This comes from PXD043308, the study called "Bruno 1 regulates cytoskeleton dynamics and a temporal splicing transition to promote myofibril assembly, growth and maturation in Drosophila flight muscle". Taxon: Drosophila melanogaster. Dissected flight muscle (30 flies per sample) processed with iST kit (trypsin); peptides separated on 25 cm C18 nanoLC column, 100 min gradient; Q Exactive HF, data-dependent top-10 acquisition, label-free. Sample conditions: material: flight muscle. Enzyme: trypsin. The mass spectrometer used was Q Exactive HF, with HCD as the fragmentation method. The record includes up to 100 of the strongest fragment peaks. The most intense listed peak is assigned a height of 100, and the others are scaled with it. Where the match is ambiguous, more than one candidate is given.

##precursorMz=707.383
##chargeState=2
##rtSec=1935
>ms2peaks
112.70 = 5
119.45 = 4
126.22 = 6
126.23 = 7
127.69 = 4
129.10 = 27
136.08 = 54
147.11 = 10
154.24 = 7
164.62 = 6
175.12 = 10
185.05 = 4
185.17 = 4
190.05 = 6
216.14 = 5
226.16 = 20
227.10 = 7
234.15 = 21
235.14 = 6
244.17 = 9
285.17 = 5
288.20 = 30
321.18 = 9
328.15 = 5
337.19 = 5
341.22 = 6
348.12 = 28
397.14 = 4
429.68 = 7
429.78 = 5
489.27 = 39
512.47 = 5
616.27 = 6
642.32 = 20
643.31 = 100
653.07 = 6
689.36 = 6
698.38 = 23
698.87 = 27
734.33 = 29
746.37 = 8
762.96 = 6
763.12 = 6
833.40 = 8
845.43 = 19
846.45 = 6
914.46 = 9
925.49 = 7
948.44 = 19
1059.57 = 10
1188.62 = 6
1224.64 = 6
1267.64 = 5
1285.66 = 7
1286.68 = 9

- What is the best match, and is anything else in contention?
  KPETIVEQPASSK
Reliability: 99%

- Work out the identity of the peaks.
  129.10: y1-H2O, 147.11: y1, 216.14: y2-H2O, 226.16: b2, 234.15: y2, 321.18: y3, 328.15: internal PET, 337.19: b3-H2O, 489.27: y5, 698.38: precursor-H2O++, 698.87: precursor-NH3++, 746.37: y7, 845.43: y8, 925.49: b8, 1059.57: y10, 1188.62: y11, 1267.64: b12, 1285.66: y12

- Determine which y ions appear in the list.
  y1, y2, y3, y5, y7, y8, y10, y11 and y12.

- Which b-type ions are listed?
  b2, b8 and b12.